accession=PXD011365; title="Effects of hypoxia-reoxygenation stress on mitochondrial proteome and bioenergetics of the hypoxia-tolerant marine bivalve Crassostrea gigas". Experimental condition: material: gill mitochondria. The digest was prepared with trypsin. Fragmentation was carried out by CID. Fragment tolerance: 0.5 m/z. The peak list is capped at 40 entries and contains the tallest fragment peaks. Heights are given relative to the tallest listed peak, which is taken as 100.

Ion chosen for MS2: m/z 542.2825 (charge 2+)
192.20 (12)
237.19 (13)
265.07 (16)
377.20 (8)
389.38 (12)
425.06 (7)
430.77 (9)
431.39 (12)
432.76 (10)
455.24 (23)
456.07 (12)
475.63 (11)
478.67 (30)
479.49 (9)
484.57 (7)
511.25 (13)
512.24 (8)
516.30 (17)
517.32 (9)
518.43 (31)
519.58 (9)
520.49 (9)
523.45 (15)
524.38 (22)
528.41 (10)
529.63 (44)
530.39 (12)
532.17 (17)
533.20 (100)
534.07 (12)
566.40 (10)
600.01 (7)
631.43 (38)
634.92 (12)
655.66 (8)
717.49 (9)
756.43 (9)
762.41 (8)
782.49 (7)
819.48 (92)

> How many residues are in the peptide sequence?
9 residues.

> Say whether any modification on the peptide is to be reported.
Nope.

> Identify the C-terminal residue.
Arginine, R.

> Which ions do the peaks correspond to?
mz,ion
389.38,y3+
518.43,y4+
631.43,y5+
762.41,y6+
819.48,y7+
265.07,b2+
566.40,b5+
237.19,a2+
533.20,parent-H2O++
519.58,y4+ M+1

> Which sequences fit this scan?
YTGMLETIR
Probability: 90%
Could also be: none

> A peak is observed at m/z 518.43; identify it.
m/z 518.43 is due to y4+, that is, the last 4 residues (ETIR), charge 1+.

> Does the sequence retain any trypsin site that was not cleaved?
Zero missed sites.

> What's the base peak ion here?
What appears at m/z 533.20 is parent-H2O++, namely the whole peptide after loss of water.